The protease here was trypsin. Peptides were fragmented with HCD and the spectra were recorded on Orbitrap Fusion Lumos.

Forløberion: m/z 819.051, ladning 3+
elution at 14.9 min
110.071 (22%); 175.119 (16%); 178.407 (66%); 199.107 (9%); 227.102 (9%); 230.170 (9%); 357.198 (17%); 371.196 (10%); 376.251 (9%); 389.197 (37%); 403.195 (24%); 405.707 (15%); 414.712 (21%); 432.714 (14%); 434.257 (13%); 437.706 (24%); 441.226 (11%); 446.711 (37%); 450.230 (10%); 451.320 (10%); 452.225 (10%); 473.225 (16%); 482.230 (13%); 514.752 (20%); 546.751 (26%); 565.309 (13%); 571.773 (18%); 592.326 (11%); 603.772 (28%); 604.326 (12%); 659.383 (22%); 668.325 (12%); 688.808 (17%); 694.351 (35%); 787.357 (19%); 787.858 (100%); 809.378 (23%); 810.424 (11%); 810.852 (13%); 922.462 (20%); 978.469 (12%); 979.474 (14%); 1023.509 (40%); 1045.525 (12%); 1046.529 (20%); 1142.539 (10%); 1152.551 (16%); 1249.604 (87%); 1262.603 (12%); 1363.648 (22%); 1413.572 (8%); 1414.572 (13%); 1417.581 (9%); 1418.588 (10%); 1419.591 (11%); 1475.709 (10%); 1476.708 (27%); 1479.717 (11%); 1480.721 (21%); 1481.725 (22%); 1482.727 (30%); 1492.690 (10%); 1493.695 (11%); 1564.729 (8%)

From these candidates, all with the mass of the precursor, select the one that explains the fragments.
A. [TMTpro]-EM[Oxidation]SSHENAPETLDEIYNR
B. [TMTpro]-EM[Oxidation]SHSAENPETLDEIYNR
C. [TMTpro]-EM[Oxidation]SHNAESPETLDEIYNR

Candidate B. Per candidate, the matched b and y ions number 13 for A, 18 for B and 13 for C.

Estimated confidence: near certain
Ions assigned:
| m/z | ion |
|---|---|
| 110.071 | imm H |
| 175.119 | y1 |
| 199.107 | int(PE-CO) |
| 227.102 | int(PE) |
| 403.195 | b4^2 |
| 434.257 | b1 |
| 437.706 | b5-H2O^2 |
| 446.711 | b5^2 |
| 452.225 | y3 |
| 473.225 | b6-H2O^2 |
| 482.230 | b6^2 |
| 546.751 | b7^2 |
| 565.309 | y4 |
| 603.772 | b8^2 |
| 604.326 | b3-CH4SO |
| 668.325 | b3 |
| 694.351 | y5 |
| 809.378 | y6 |
| 922.462 | y7 |
| 1023.509 | y8 |
| 1142.539 | b8-CH4SO |
| 1152.551 | y9 |
| 1249.604 | y10 |
| 1363.648 | y11 |
| 1492.690 | y12 |
| 1493.695 | y12 iso1 |
Looks chimeric with: [TMTpro]-ATDAEADVASLNR, charge 2, m/z 818.93; its peaks: b3 592.326, y6 659.383, b7 978.469, y10 1045.525